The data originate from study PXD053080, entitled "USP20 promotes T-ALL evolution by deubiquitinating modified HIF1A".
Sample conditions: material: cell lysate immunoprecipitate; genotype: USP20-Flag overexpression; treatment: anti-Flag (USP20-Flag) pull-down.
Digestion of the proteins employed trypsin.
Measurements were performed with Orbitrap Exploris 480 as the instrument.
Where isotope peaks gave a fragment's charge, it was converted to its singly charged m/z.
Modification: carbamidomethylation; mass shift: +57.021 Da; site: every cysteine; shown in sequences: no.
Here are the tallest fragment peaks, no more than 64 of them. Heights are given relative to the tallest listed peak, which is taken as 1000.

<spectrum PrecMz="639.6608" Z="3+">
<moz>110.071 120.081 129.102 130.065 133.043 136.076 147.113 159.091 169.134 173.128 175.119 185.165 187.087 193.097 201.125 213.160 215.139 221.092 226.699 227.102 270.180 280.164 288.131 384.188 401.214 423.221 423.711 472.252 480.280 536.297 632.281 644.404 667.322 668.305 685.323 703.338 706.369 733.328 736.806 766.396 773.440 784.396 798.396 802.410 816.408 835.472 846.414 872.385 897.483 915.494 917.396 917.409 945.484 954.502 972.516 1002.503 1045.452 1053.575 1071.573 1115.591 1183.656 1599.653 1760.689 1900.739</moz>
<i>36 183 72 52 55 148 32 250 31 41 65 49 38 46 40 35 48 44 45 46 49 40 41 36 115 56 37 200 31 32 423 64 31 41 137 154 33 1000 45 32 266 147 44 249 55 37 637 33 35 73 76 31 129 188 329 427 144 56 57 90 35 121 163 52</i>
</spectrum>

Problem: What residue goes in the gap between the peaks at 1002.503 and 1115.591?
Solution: That is a gap of 113.088, so it matches leucine or isoleucine (L/I) (residue mass 113.084).

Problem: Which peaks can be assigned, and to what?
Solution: immonium C(cam) = 133.043 | immonium W = 159.091 | int SL-CO = 173.128 | y1 = 175.119 | int LV-CO = 185.165 | int SL = 201.125 | int LV = 213.160 | int IT = 215.139 | int PE = 227.102 | int VLG = 270.180 | y3-NH3 = 384.188 | y3 = 401.214 | y7 2+ = 423.711 | y4 = 472.252 | y5 = 632.281 | b6 = 703.338 | y6 = 733.328 | b7-H2O = 784.396 | b7 = 802.410 | y7 = 846.414 | b8-H2O = 897.483 | b8 = 915.494 | y8 = 945.484 | b9-H2O = 954.502 | b9 = 972.516 | y9 = 1002.503 | b10-H2O = 1053.575 | y10 = 1115.591

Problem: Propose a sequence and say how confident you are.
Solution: QWTSSLVLGVITCAPER
Posterior probability: 90%

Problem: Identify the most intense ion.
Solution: The ion at m/z 733.328 is y6, corresponding to the last 6 residues (TCAPER), charge 1+.